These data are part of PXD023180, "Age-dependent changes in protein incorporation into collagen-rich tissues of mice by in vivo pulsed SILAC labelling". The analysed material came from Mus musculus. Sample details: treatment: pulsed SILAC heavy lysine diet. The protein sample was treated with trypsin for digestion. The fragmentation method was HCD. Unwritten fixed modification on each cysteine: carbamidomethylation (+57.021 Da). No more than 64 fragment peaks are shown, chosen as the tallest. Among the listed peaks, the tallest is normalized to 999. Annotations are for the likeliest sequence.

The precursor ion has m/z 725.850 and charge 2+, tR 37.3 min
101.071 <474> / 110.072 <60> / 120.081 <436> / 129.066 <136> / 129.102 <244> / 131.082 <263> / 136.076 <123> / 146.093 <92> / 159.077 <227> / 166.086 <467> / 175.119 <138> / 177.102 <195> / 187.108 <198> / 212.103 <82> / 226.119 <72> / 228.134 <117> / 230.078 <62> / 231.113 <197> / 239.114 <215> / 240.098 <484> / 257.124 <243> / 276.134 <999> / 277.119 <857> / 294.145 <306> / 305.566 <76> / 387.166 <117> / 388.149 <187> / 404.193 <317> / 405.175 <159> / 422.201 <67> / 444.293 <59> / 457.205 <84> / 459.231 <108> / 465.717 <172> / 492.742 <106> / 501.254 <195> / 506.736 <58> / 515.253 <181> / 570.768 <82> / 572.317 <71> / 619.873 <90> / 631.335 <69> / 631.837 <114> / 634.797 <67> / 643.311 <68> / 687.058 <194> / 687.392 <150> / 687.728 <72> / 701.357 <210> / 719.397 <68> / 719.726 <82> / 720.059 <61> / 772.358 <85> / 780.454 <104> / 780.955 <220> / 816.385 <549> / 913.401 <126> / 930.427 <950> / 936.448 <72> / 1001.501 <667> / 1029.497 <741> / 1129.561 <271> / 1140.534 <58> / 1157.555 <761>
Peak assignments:
mz,ion
276.134,y2-H2O
930.427,b9
277.119,y2-NH3
1157.555,b11
1029.497,b10
1001.501,a10
816.385,b8
101.071,Imm-Q
166.086,y1
120.081,Imm-F
404.193,y3-H2O
294.145,y2
1129.561,a11
131.082,a2
257.124,internal QQ
159.077,b2
701.357,b7
515.253,b10(2+)
465.717,b9(2+)
405.175,y3-NH3
129.066,internal AG
913.401,b9-NH3
228.134,internal VQ
459.231,b5
457.205,b9-NH3(2+)
570.768,b11-NH3(2+)
572.317,b6
643.311,b12(2+)
422.201,y3
634.797,b12-NH3(2+)
230.078,internal DN
506.736,b10-NH3(2+)
1140.534,b11-NH3
Proposed peptides:
* SAGSRIEDNVQQF	secure, 99%
Modified residues: none | Calculated monoisotopic mass: 1449.6848 Da | Intensity explained: 71% | Bonds covered: 9 of 12 | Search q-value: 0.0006 | Protein match: Collagen alpha-3(VI) chain (Col6a3, E9PWQ3) | Termini: one end was not made by the enzyme